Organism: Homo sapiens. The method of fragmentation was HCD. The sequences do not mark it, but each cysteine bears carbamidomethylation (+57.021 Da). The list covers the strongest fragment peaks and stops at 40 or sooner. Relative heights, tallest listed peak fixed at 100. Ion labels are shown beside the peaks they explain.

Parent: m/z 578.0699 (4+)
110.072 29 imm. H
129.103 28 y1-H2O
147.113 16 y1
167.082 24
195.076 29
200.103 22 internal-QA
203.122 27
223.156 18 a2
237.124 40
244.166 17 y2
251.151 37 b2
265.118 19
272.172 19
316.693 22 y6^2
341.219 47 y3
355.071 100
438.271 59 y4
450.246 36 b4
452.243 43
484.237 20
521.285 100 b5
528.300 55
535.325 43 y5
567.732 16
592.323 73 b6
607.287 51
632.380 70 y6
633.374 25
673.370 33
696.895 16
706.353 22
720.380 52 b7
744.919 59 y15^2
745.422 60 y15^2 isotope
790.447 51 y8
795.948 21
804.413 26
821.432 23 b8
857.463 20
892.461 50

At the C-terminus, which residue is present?
Lysine [K].

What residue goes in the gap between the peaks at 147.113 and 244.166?
The gap amounts to 97.053; the matching residue is proline (P) at residue mass 97.053.

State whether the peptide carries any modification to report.
No, there is none to report.

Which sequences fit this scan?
{"HLQAAAQTPPRPGPPSAPPPPPK": 0.99}